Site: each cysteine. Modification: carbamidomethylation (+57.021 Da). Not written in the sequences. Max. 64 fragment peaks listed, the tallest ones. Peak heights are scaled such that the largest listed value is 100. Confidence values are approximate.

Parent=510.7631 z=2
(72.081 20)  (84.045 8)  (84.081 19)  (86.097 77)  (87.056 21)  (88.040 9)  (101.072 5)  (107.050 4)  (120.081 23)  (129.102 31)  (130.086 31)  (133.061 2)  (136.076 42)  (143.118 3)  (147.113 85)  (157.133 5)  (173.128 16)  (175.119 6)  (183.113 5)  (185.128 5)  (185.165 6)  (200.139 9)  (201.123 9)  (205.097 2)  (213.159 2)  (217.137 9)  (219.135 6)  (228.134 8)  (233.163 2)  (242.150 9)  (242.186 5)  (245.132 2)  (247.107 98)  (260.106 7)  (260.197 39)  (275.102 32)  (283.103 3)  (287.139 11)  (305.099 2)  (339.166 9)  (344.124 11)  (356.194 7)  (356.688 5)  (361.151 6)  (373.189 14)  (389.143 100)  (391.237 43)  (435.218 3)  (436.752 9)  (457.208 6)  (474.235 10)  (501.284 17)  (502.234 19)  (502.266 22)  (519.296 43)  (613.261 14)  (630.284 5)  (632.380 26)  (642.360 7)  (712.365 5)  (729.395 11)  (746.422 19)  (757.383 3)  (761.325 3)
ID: [Gln->pyro-Glu]-QYNLQMLK (99%)
Monoisotopic mass: 1019.5110 Da; Share of listed intensity explained: 82%; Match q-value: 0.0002; Protein: Eukaryotic translation initiation factor 3 subunit E (TIF3E1, Q9C5Z3); Location: 114-121; Species: Arabidopsis thaliana; Neutral mass: 1019.512 Da; Stretches of unproven order: Q1-Y2
Ions assigned: {"a1": 84.045, "imm K-NH3": 84.081, "imm L/I": 86.097, "imm N": 87.056, "imm Q": 101.072, "y1-H2O": 129.102, "y1-NH3": 130.086, "imm Y": 136.076, "y1": 147.113, "internal NL-CO": 200.139, "internal ML-CO": 217.137, "internal NL": 228.134, "internal LQ": 242.150, "y2-H2O": 242.186, "internal ML": 245.132, "a2": 247.107, "internal QM": 260.106, "y2": 260.197, "b2": 275.102, "internal NLQ": 356.194, "a3": 361.151, "internal LQM": 373.189, "b3": 389.143, "y3": 391.237, "a4": 474.235, "y4-H2O": 501.284, "b4": 502.234, "y4-NH3": 502.266, "y4": 519.296, "b5-NH3": 613.261, "b5": 630.284, "y5": 632.380, "y6-NH3": 729.395, "y6": 746.422, "b6": 761.325}

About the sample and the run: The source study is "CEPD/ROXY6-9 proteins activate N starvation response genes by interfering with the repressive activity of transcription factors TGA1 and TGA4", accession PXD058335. Organism: Arabidopsis thaliana. Sample conditions: strain: Col-0; material: root; treatment: biotin 150 µM, 1 h; extract: streptavidin pull-down of biotinylated proteins. Peptides were generated by digestion with trypsin. Recorded on Q Exactive HF. Multiply charged fragments may be listed at their singly charged m/z, since the data were charge-deconvoluted.